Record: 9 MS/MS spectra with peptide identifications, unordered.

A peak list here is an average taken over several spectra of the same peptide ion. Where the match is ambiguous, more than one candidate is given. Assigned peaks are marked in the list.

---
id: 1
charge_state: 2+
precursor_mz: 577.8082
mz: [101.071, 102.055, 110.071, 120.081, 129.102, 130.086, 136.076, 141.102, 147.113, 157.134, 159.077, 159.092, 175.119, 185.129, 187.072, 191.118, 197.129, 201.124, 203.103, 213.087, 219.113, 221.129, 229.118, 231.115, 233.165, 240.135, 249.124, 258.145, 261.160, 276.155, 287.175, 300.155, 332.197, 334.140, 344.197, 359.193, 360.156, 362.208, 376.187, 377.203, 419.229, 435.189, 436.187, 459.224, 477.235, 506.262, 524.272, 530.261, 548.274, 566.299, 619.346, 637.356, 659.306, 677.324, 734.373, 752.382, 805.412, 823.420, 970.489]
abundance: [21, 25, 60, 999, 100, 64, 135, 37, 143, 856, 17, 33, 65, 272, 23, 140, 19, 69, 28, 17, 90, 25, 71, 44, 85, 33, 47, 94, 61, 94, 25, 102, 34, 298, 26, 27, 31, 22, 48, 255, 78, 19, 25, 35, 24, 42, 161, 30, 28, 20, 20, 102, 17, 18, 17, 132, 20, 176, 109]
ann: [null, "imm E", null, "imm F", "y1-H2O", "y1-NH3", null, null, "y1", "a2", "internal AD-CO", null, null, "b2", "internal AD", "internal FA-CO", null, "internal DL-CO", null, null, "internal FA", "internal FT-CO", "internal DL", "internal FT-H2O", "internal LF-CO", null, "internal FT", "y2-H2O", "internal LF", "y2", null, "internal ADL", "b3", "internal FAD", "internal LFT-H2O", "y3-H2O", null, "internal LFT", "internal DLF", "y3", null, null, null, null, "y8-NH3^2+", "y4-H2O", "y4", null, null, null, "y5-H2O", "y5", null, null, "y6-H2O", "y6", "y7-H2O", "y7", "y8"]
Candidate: ALFADLFTEK, probability 0.99
Species: Escherichia coli

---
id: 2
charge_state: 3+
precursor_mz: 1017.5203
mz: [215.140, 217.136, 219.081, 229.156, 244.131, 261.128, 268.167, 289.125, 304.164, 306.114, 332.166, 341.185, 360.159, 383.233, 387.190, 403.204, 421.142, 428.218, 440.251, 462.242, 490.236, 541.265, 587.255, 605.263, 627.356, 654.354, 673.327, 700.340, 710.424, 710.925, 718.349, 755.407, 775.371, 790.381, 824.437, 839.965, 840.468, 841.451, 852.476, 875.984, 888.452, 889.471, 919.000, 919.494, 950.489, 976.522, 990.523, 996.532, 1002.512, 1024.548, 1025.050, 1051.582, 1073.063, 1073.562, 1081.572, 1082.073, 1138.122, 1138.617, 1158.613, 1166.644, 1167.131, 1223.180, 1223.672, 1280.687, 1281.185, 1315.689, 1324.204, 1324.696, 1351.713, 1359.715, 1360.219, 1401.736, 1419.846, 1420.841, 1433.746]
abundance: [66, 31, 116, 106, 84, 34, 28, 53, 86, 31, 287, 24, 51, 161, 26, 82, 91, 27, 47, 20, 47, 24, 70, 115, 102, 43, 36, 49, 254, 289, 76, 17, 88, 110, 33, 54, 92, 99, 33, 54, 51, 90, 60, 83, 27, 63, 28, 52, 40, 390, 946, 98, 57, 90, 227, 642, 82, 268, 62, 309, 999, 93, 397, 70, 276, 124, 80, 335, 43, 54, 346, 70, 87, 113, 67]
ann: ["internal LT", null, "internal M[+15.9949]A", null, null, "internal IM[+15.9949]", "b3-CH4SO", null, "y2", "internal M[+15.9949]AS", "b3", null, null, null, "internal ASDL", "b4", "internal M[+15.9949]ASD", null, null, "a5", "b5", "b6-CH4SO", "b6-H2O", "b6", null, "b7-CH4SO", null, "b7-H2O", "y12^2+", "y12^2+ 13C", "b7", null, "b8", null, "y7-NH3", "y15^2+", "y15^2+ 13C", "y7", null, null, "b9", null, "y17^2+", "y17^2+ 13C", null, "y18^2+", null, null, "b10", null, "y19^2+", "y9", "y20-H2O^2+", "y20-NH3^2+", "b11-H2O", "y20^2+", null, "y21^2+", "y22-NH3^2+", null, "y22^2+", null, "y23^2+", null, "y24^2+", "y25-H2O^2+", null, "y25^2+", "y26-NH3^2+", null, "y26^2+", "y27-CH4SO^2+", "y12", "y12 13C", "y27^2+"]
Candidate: AIM[+15.9949]ASDLGLNPN[+0.9840]SAGSDIRVPLPPLTEER, probability 0.85; else AIM[+15.9949]ASDLGLN[+0.9840]PNSAGSDIRVPLPPLTEER, probability 0.10
Species: Escherichia coli

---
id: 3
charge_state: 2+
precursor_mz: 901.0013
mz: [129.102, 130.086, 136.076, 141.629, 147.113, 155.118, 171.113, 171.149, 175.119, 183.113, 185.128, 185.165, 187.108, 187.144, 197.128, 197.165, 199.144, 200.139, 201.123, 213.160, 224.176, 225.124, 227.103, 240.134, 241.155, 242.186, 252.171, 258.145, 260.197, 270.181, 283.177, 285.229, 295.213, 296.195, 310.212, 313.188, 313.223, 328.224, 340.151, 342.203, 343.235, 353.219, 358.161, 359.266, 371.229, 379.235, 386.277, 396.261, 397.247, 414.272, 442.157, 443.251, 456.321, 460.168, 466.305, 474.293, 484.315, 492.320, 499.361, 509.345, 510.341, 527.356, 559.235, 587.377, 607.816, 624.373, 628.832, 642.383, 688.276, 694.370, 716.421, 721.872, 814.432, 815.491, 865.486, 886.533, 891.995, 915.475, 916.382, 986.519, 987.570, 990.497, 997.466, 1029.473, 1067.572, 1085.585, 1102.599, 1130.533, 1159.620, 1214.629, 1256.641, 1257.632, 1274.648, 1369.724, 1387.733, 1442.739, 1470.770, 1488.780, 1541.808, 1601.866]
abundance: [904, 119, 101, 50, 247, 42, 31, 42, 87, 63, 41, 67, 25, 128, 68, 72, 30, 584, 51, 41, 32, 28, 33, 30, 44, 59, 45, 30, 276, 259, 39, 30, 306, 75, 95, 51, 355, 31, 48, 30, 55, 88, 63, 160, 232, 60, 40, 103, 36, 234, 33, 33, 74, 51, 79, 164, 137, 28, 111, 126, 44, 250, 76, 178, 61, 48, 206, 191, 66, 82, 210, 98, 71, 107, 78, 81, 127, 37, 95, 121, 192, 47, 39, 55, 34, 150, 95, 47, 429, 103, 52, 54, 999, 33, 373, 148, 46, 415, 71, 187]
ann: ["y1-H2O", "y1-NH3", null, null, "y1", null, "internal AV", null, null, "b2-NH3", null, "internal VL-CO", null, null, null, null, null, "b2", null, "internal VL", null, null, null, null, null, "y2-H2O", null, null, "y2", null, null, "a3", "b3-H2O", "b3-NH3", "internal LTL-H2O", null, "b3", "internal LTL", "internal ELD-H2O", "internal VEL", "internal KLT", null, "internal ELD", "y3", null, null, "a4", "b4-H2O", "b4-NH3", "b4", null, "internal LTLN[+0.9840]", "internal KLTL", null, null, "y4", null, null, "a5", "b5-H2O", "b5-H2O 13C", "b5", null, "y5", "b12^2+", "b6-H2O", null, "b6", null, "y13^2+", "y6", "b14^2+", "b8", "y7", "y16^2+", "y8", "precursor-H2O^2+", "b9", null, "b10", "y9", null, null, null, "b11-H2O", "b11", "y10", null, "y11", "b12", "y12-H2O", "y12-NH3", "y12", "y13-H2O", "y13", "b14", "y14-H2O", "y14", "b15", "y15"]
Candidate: AKLTLN[+0.9840]GDTAVELDVLK, probability 0.99
Species: Escherichia coli

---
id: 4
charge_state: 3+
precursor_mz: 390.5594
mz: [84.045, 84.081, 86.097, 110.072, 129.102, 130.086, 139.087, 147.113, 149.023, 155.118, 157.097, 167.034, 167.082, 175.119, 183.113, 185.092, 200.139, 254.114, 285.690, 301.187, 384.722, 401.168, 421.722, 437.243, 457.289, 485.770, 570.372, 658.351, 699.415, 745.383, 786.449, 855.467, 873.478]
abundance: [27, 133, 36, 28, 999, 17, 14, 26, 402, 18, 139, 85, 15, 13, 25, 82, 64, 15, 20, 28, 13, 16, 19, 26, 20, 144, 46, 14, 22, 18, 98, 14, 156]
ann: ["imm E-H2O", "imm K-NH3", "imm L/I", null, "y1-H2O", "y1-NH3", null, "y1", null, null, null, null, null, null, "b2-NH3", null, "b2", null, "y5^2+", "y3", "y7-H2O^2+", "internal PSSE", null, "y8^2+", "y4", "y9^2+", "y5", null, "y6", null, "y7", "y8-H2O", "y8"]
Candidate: AKPSSEIRPGK, probability 0.99
Species: Escherichia coli

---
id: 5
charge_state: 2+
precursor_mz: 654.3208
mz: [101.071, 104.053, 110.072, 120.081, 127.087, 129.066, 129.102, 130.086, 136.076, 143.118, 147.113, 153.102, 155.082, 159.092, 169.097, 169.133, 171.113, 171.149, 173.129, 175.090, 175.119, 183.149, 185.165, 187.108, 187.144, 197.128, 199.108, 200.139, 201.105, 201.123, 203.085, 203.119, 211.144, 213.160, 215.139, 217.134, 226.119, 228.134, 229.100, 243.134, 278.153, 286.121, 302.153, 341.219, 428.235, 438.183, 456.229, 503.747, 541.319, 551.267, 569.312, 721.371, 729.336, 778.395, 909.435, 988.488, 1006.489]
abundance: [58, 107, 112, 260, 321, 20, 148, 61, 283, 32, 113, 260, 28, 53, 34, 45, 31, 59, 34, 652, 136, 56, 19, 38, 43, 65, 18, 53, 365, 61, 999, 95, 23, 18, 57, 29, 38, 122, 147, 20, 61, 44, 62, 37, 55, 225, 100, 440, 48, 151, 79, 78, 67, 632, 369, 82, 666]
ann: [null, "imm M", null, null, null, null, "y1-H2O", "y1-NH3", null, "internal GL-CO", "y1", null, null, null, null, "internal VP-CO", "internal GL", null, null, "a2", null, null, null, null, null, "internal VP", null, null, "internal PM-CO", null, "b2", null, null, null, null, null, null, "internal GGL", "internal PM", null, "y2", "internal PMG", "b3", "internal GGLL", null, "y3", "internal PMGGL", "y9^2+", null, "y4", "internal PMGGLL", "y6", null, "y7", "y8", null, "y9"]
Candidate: AMVPMGGLLC[+57.0215]MK, probability 0.99
Species: Escherichia coli

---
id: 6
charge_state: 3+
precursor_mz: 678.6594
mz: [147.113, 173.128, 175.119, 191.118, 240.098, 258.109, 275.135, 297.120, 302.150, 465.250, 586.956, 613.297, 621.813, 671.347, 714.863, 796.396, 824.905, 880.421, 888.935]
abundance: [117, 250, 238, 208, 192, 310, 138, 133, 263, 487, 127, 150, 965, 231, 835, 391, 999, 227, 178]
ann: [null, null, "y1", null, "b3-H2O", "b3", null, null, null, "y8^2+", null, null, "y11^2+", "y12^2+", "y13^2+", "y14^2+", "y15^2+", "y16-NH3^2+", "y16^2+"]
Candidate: AGEQGYSVPTDAINRGNER, probability 0.90
Species: Escherichia coli

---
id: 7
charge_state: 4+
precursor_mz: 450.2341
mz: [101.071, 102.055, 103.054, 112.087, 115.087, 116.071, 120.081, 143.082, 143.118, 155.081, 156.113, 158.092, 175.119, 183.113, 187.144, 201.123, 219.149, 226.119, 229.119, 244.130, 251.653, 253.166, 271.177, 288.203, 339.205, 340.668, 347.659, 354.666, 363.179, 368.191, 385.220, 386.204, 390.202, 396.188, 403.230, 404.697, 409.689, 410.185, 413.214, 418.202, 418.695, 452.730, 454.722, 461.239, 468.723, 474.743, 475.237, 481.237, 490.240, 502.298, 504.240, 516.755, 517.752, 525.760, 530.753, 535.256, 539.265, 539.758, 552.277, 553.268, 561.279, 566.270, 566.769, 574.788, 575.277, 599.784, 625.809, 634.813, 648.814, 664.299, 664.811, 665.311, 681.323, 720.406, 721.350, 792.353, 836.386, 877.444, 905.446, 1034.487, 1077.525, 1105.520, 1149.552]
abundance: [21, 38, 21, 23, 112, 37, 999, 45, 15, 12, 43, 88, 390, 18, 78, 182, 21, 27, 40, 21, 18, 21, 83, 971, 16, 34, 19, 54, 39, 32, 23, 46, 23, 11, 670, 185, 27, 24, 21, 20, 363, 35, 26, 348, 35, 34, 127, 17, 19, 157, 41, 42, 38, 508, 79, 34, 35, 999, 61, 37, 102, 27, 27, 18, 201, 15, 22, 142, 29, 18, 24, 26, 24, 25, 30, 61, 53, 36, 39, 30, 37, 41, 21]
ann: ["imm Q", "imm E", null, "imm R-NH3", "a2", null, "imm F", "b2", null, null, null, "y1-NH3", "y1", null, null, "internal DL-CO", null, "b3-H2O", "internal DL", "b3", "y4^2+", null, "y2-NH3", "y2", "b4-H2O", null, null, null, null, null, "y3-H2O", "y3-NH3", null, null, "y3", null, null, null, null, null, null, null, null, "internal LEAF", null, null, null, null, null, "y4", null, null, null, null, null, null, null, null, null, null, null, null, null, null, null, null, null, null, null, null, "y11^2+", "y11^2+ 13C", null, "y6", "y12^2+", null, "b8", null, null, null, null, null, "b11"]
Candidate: AATILAEQLEAFVDLR plus a potassium ion in place of a proton (+37.956 Da), site not determined, probability 0.99
Species: Escherichia coli

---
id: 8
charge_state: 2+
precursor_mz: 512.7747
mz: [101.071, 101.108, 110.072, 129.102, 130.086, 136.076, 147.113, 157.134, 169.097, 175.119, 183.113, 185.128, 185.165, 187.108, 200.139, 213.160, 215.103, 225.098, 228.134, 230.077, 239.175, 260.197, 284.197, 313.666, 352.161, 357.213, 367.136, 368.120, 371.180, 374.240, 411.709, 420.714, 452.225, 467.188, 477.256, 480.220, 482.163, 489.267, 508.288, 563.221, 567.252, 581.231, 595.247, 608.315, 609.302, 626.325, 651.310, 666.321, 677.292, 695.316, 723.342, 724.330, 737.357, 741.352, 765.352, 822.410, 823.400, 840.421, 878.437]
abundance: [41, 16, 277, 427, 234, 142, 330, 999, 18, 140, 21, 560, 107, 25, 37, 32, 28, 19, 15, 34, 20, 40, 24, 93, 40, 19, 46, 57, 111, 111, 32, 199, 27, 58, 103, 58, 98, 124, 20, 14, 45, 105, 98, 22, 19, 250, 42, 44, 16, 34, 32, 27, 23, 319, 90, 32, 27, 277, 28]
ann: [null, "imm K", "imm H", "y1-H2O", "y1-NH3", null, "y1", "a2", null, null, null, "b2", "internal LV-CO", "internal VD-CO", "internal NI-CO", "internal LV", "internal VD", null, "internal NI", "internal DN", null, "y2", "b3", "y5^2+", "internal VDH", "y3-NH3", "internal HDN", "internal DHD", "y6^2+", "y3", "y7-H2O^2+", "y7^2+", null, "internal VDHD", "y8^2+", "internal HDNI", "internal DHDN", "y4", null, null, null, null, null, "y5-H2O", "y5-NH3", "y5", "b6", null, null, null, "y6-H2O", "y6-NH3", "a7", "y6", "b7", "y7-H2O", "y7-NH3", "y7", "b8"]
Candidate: ALVDHDNIK, probability 0.99
Species: Escherichia coli

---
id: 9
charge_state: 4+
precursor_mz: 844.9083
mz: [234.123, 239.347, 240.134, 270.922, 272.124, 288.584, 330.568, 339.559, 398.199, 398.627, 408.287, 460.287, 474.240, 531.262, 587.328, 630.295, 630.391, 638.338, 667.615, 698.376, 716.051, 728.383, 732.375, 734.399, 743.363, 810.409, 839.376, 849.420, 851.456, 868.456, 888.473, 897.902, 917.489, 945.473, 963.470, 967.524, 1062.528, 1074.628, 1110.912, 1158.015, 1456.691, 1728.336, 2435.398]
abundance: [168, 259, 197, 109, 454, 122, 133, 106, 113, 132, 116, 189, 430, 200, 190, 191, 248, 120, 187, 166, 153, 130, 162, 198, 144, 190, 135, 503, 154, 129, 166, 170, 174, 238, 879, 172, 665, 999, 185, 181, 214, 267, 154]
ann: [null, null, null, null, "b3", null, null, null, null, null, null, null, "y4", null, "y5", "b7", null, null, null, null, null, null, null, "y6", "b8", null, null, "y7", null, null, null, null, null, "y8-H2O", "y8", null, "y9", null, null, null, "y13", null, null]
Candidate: AEAMGVALSDINQTISTAFGSSYVNDFLNQGR, probability 0.90
Species: Escherichia coli

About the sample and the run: The material is from Escherichia coli. Acquired with HCD fragmentation.